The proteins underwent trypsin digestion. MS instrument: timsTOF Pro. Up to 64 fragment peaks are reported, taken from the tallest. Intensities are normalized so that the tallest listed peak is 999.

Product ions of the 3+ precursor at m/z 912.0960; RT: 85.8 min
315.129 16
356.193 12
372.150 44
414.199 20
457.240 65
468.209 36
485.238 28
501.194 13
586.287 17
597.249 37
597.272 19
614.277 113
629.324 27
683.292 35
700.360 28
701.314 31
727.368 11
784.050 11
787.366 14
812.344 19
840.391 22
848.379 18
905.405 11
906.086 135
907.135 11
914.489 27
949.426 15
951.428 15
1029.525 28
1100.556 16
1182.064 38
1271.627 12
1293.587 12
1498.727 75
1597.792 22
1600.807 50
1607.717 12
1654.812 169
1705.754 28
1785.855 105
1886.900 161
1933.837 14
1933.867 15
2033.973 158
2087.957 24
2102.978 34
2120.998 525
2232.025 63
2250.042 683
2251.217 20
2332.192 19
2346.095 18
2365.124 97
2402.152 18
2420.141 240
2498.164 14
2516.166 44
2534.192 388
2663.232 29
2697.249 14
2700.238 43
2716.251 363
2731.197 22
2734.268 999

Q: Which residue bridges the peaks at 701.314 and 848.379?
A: The difference is 147.065, which corresponds to phenylalanine (F), residue mass 147.068.

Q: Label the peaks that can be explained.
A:
y5: 629.324
y6: 700.360
y8: 914.489
y9: 1029.525
y10: 1100.556
y13: 1498.727
y14: 1597.792
y15: 1654.812
y16: 1785.855
y17: 1886.900
y18: 2033.973
y19: 2120.998
y20: 2250.042
y21 2+: 1182.064
y22: 2420.141
y23: 2534.192
y24: 2663.232
b3: 315.129
b4: 372.150
b5: 485.238
b6: 614.277
b7: 701.314
b8: 848.379
b9: 949.426
b16: 1705.754
b18: 1933.867
y19-H2O: 2102.978
y20-H2O: 2232.025
y21-NH3: 2346.095
y22-H2O: 2402.152
y23-H2O: 2516.166
b5-NH3: 468.209
b6-NH3: 597.249
b7-H2O: 683.292
b20-H2O: 2087.957
a5: 457.240
precursor-H2O 3+: 906.086
precursor: 2734.268
int. ENGL: 414.199

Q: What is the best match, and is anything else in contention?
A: AENGLESFTMGVNHFADLTAEEVPR
Certainty: 99%
Alternatives: none

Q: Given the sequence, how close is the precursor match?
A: Theory gives m/z 912.0974; the error is then -1.6 ppm.

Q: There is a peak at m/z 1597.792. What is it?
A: The identity of the m/z 1597.792 peak is y14: the last 14 residues (VNHFADLTAEEVPR), charge 1+.

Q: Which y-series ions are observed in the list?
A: y5, y6, y8, y9, y10, y13, y14, y15, y16, y17, y18, y19, y20, y21, y22, y23 and y24.